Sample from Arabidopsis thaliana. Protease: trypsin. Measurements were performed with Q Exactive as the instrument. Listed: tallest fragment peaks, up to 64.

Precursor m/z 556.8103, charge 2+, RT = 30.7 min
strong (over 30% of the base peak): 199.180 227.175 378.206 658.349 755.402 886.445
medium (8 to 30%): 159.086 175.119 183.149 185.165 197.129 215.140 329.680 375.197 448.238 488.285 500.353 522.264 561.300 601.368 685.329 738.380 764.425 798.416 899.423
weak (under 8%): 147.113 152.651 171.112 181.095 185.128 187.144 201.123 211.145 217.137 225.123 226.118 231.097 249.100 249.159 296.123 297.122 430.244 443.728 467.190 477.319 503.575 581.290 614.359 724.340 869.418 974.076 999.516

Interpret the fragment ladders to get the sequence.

Since the precursor at m/z 556.8103 has charge 2+, its neutral mass is 1111.606 Da.

From the C-terminus, the y series, with water plus one proton (19.018) as its origin:
y1 175.119: +156.101 = R
y? 561.300: +386.181 = an unresolved gap
y? 658.349: +97.049 = P
y? 755.402: +97.053 = P
y? 886.445: +131.043 = M
y? 999.516: +113.071 = L/I
Between the last y ion and the whole peptide (MH+): 113.10 = L/I

Combined: LLMPP<386.181>R. These steps give only the mass of each gap. L = Leu or Ile.

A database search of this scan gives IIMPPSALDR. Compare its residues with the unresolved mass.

SALD accounts for the 386.181 gap (calc. 386.180).
The peptide's calculated mass is 1111.606 Da.

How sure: 0.99
Peak assignments: y7 at 755.402 | y7^2 at 378.206 | y8 at 886.445 | y6 at 658.349 | a2 at 199.180 | b2 at 227.175 | y1 at 175.119 | y6^2 at 329.680 | y5 at 561.300 | y7-NH3 at 738.380 | y8-NH3 at 869.418 | int(PPSALD) at 581.290 | y9 at 999.516 | y8^2 at 443.728 | int(AL) at 185.128